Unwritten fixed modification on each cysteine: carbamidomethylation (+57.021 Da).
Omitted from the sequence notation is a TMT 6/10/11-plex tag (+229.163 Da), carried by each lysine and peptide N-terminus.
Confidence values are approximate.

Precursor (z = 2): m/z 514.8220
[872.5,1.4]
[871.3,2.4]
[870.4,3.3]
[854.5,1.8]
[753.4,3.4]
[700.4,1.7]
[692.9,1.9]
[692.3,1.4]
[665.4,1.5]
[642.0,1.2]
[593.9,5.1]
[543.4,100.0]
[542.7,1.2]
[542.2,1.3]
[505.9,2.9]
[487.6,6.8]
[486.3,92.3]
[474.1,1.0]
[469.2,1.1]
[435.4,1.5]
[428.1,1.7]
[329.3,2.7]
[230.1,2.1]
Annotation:
  486.3 y4
  329.3 b1
  543.4 b3
  753.4 b5
  854.5 b6
  505.9 precursor-H2O^2
Sequences that fit:
1) VVDPITR | 0.99
Chemical formula: C43[13C]4H82N11[15N]O13; Monoisotopic mass: 1027.6229 Da; Bond coverage: 4 of 6; Protein's organism: Escherichia coli; Specificity: one end was not made by the enzyme; Residues the ladder does not order: V2-D3, P4-I5

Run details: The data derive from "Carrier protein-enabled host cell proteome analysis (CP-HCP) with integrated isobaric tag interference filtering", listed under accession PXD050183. The material is from Escherichia coli. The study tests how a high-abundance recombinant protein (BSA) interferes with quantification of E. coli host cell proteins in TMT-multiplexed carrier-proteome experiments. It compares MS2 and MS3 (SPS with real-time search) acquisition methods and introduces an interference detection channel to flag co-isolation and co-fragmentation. Conditions of this sample: strain: DH5-alpha; material: cell lysate digest; medium: LB broth. The peptides result from digestion with trypsin. Instrument used: Orbitrap Fusion. Fragmentation used: CID. The fragment scans are low resolution (about ±0.5 m/z).